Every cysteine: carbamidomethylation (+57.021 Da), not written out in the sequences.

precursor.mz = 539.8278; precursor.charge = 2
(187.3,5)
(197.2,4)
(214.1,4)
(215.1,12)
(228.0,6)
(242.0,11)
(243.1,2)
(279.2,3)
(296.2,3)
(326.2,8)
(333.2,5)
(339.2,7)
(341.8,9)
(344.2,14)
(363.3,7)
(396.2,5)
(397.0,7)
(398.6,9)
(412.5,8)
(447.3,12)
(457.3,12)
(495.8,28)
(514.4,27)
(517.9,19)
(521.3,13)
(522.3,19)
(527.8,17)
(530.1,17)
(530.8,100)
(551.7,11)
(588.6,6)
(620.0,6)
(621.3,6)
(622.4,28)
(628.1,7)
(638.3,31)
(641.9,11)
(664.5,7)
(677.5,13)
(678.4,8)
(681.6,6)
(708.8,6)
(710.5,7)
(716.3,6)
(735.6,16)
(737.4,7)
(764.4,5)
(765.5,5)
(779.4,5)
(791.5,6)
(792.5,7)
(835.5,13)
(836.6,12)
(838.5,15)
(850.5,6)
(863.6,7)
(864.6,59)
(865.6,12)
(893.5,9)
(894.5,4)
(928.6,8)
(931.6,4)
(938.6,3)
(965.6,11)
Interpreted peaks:
ion	m/z
y3 +VLK(+4.03)	363.3
y5 +MQ	622.4
y6 +L	735.6
y7 +E	864.6
y8 +T	965.6
b2 +IT	215.1
b3 +E	344.2
b4 +L	457.3
b6 +MQ	716.3
b8 +VL	928.6
b2-H2O	197.2
b3-H2O	326.2
a2	187.3
precursor-H2O++	530.8
y7 M+1	865.6
Putative IDs:
#1 ITELMQVLK(+4.03) | 0.99
PTMs: a SILAC label on K9; Formula: C48H83[2H]4N11O14S; Share of listed intensity explained: 39%; Cleavages seen: 6 of 8; From protein: ATP-binding cassette sub-family D member 3 (ABCD3, P28288)

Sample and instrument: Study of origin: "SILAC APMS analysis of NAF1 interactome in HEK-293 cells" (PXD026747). The origin of the sample is Homo sapiens. Conditions of this sample: strain: Flp-In T-REx 293; material: cells; time: 3 h induction. enzyme=trypsin. Note that the instrument was LTQ Orbitrap Elite. Low-resolution MS/MS; allow 0.5 m/z on fragment masses.